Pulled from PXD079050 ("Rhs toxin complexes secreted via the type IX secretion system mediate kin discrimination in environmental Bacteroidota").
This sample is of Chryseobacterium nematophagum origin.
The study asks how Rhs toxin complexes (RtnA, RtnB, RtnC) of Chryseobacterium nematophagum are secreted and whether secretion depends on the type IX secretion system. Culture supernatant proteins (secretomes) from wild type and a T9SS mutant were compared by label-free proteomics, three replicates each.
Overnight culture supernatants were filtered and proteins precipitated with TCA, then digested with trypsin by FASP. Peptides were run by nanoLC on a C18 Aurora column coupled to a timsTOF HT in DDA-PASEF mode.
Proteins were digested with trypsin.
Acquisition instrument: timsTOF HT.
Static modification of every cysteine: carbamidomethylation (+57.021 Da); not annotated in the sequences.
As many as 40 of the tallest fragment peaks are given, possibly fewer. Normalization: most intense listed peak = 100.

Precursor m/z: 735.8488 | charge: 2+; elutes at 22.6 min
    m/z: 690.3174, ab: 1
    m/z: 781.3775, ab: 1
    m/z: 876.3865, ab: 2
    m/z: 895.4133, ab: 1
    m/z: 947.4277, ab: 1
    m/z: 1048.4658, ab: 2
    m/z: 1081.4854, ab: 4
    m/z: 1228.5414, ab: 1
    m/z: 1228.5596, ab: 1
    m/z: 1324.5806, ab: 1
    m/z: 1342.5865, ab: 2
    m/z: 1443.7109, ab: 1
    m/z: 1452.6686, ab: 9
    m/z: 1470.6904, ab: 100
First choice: KNFGENGEATFEK
Match confidence: fairly confident
Modified residues: none; Chemical formula: C64H95N17O23; Error: +3.0 ppm; Explained intensity: 91%; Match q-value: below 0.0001; Protein match: DUF3276 family protein (D1631_17570, A0A3M7TJG7); Location: 45-57; Protein's organism: Chryseobacterium nematophagum; Measured neutral mass: 1469.683 Da; Residues the ladder does not order: G4-E5, G7-E8, F11-E12
Peak annotations: b6 at 690.32; y7 at 781.38; b8 at 876.39; y8 at 895.41; b9 at 947.43; b10 at 1048.47; y10 at 1081.49; y11 at 1228.54; b12 at 1324.58; y12 at 1342.59; precursor at 1470.69